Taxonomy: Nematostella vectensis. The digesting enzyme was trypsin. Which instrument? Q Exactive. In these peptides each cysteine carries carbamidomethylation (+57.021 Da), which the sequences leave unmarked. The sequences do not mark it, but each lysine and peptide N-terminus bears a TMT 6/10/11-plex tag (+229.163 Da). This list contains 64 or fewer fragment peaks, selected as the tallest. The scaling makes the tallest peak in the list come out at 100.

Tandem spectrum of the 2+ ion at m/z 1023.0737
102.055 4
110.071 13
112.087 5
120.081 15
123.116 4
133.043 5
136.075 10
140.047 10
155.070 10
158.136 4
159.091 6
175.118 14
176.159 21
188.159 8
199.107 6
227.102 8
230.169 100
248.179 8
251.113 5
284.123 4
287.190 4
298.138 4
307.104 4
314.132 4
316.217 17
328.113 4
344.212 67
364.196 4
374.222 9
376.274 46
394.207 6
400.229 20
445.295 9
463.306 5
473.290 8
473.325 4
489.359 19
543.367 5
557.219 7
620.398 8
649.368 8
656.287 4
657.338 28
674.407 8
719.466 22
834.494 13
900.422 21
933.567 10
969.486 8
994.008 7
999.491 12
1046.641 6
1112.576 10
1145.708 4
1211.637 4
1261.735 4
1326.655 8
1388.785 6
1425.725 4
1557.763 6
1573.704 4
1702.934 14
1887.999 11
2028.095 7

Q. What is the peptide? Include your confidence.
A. NPTDQDVIVDVMLK
Certainty: 99%

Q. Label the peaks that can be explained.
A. 230.169: intact tag, 344.212: b1, 376.274: y1, 657.338: b4, 719.466: y4, 900.422: b6, 489.359: y2, 316.217: a1, 834.494: y5, 999.491: b7, 933.567: y6, 1112.576: b8, 620.398: y3, 557.219: internal PTDQD, 1388.785: y10, 1046.641: y7, 199.107: internal PT, 1145.708: y8, 1425.725: b11, 656.287: internal PTDQDV, 314.132: internal PTD, 1211.637: b9

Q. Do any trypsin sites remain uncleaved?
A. None present.